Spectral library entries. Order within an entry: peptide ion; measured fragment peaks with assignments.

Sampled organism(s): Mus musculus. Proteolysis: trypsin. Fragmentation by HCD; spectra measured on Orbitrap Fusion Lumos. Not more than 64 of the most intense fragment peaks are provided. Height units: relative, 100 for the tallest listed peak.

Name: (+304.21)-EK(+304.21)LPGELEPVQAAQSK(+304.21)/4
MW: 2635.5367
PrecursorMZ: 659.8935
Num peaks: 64
101.071 6 Q immonium
102.055 2 E immonium
110.071 2
124.087 3
169.134 11 PV-CO internal
178.053 2
178.260 12
183.150 4
184.073 3
197.129 7 PV internal
200.103 6 QA internal
210.026 3
214.155 3
230.170 6
271.140 3 QAA internal
284.125 4 PGE internal
305.215 6 whole tag
324.704 6 y3-H2O++
325.187 15 PVQ internal
388.289 4
396.226 3 PVQA internal
433.783 3 b2++
434.258 3 b1
451.320 26 y1
459.770 2 y6-H2O++
468.280 4
479.770 3
489.825 3
490.326 24 b3++
508.282 3
526.251 4 PGELE internal
538.353 37 y2
547.341 3
552.367 2
567.365 4 b5++
631.381 2
631.885 31 b6++
634.038 4
644.336 12
644.586 5
649.386 6 y3-NH3
666.412 18 y3
674.429 2
688.427 27 b7++
737.449 10 y4
738.952 7
752.447 5
752.948 100 b8++
776.930 3
777.430 3
801.476 9 b9++
807.073 2
807.464 4
808.484 9 y5
808.901 3
837.012 3
851.009 14 b10++
883.994 3
884.499 5
915.045 4 b11++
919.521 2 y6-NH3
936.545 3 y6
979.646 4 b3
1348.764 4
Match confidence: near certain, 99%

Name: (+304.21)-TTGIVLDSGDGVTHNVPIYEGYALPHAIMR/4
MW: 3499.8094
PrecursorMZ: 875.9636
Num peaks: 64
110.072 10 H immonium
136.076 36 Y immonium
143.118 5
157.097 4 GV internal
175.108 12
175.119 8 y1
178.263 31
183.149 11 PI-CO internal
185.092 8
203.103 10
211.144 7 PI internal
230.170 5
235.120 14 PH internal
242.114 24
252.109 4 HN internal
260.125 12
293.115 4 YE internal
305.215 5 whole tag
306.159 10 y2
314.174 14 y5++
323.226 17
345.214 14
348.257 5
350.134 6 YEG internal
353.157 4 THN internal
362.700 21 y6++
373.209 8
419.242 11 y3
451.321 8
452.226 4 VTHN internal
454.266 4
472.276 5
490.281 17 y4
508.280 5
560.273 4 PIYEG internal
608.316 4
627.341 10 y5
650.826 6
697.399 6
700.360 13
707.367 4 y6-NH3
723.343 4
724.393 100 y6
749.892 8
785.414 6
834.950 6
837.477 14 y7
886.461 13 b15++
908.516 18 y8
921.991 4
927.492 5 b16-NH3++
935.997 11 b16++
936.499 18 b16++ 13C
1041.063 6 b18++
1071.578 5 y9
1123.095 5
1128.601 14 y10
1129.602 14 y10 13C
1215.630 4 b21++
1216.127 8 b21++ 13C
1257.645 9 y11
1263.670 5 b10
1420.707 8 y12
1630.844 19 y14
Match confidence: near certain, 99%

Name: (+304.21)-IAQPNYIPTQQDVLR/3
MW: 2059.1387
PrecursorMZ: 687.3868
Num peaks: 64
101.071 4 Q immonium
102.055 6
110.071 4
120.080 5
136.076 29 Y immonium
149.126 4
149.136 7
149.145 14
149.156 11
149.165 7
149.174 4
167.081 6
175.119 13 y1
178.256 6
178.266 8
183.149 6
184.108 8 PN-CO internal
212.103 43 PN internal
230.170 8
305.215 11 whole tag
309.200 5
323.225 5
330.145 10
347.172 4
375.166 13 PNY internal
387.270 13 y3
388.288 5
390.303 4 a1
392.239 6
404.283 7
418.298 24 b1
451.320 32
478.762 7 y8++
489.336 28 b2
493.741 6
496.281 19
506.362 8
532.342 21
548.300 18
564.404 5
570.252 5 PTQQD internal
582.362 12
589.400 7 a3
617.395 91 b3
630.357 5 y5
654.366 4
655.372 14
695.446 7
717.411 4
742.479 7
758.416 6 y6
774.397 7
828.490 25 b5
831.452 7
859.463 8 y7
861.466 7
938.501 4 y8-H2O
939.502 9
944.539 4
956.516 100 y8
963.557 6 a6
986.477 6
991.556 11 b6
1069.602 5 y9
Match confidence: near certain, 99%